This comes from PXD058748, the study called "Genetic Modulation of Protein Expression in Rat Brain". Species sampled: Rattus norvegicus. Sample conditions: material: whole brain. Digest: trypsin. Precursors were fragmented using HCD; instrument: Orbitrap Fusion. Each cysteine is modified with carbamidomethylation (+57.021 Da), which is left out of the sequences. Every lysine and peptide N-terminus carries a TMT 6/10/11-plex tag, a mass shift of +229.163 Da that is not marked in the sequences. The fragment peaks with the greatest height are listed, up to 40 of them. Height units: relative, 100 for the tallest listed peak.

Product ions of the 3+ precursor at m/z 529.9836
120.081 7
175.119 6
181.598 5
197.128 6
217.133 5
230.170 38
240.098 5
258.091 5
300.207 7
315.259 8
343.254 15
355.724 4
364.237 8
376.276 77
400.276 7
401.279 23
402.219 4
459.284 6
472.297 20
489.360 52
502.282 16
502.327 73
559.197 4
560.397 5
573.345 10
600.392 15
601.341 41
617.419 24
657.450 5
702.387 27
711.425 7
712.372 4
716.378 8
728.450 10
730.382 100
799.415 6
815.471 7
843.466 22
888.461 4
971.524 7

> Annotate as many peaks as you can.
y_1 376.276; y_2 489.360; y_3 617.419; b_1 343.254; b_2 472.297; b_3 601.341; b_4 730.382; b_5 843.466; b_6 971.524; y_3-NH3 600.392; y_4-NH3 728.450; b_4-H2O 712.372; a_1 315.259; a_3 573.345; a_4 702.387; a_5 815.471; whole tag 230.170

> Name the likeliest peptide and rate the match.
LEEELQQLK
Posterior probability: 0.99
Alternatives: none found

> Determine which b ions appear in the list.
b1, b2, b3, b4, b5 and b6.

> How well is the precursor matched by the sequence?
By calculation the m/z is 529.9834, which means an error of +0.3 ppm.